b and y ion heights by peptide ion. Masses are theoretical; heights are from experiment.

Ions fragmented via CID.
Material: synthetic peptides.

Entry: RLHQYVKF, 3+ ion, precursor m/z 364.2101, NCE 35
-----
135.5999/0.04 [b2++]
166.0863/0.44 [y1]
197.1284/0.02 [y3++]
204.1293/0.16 [b3++]
268.1586/0.38 [b4++]
270.1924/0.18 [b2]
278.6601/0.02 [y4++]
294.1812/0.23 [y2]
342.6894/0.27 [y5++]
349.6903/0.33 [b5++]
393.2496/0.14 [y3]
399.2245/0.15 [b6++]
407.2514/1.00 [b3]
411.2189/0.12 [y6++]
463.2720/0.32 [b7++]
467.7609/0.02 [y7++]
535.3099/0.06 [b4]
556.3130/0.26 [y4]
684.3715/0.07 [y5]
698.3733/0.05 [b5]
797.4417/0.19 [b6]
-----

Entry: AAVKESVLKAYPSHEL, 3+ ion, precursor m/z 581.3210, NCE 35
-----
242.1499/0.06 [b3]
243.1214/0.19 [y4++]
261.1445/0.03 [y2]
291.6477/0.03 [y5++]
398.2034/0.16 [y3]
463.7871/0.13 [b9++]
472.7455/0.19 [y8++]
485.2354/0.55 [y4]
499.2875/0.32 [b5]
529.2875/0.06 [y9++]
622.3377/0.13 [y11++]
672.8797/0.16 [b13++]
685.3879/0.39 [b7]
686.8590/0.29 [y12++]
741.4092/1.00 [b14++]
745.3515/0.42 [y6]
750.9065/0.39 [y13++]
798.4720/0.55 [b8]
800.4407/0.23 [y14++]
816.3887/0.52 [y7]
926.5670/0.10 [b9]
944.4836/0.06 [y8]
-----

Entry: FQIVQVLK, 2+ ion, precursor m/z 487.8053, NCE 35
-----
147.1128/0.01 [y1]
260.1969/0.04 [y2]
276.1343/0.48 [b2]
359.2653/0.03 [y3]
389.2183/0.14 [b3]
586.3923/0.30 [y5]
616.3453/0.01 [b5]
699.4763/1.00 [y6]
715.4138/0.03 [b6]
827.5349/0.01 [y7]
828.4978/0.06 [b7]
-----